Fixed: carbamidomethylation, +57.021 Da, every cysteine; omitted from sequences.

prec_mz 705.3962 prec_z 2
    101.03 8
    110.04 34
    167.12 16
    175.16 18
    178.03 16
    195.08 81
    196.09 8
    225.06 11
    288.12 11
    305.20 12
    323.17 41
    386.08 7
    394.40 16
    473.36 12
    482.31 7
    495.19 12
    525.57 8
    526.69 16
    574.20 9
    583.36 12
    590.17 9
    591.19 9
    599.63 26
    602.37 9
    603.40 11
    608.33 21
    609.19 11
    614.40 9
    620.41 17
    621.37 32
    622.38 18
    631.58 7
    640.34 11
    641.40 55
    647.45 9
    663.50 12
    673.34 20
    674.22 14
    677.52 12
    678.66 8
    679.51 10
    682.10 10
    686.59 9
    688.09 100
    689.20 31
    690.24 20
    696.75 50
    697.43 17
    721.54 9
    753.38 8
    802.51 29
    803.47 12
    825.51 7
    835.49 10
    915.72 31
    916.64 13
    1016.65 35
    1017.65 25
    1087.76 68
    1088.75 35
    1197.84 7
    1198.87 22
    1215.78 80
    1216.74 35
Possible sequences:
- GHQATLLSELGKR - very strong
Calculated mass: 1408.7787 Da; Precursor error: -0.6 ppm; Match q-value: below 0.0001; Source protein: B-box zinc finger domain-containing protein (TGME49_271880, S8EYN4); Location: 332-344; Protein's organism: Toxoplasma gondii; Neutral mass: 1408.778 Da; Order taken from the database: G1-H2, L10-K12
Matched peaks: 110.04: immonium H, 167.12: a2, 175.16: y1, 195.08: b2, 305.20: b3-H2O, 323.17: b3, 473.36: y4, 495.19: b5, 602.37: y5, 608.33: b6, 609.19: b6 M+1, 696.75: parent-H2O++, 721.54: b7, 802.51: y7, 803.47: y7 M+1, 915.72: y8, 916.64: y8 M+1, 1016.65: y9, 1017.65: y9 M+1, 1087.76: y10, 1088.75: y10 M+1, 1197.84: y11-H2O, 1215.78: y11, 1216.74: y11 M+1

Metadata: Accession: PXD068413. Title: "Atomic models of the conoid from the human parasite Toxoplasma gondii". In terms of species, the sample is from Toxoplasma gondii. The peptides result from digestion with trypsin. Which instrument? Orbitrap Eclipse. Fragment masses are of low resolution, good to about 0.5 m/z.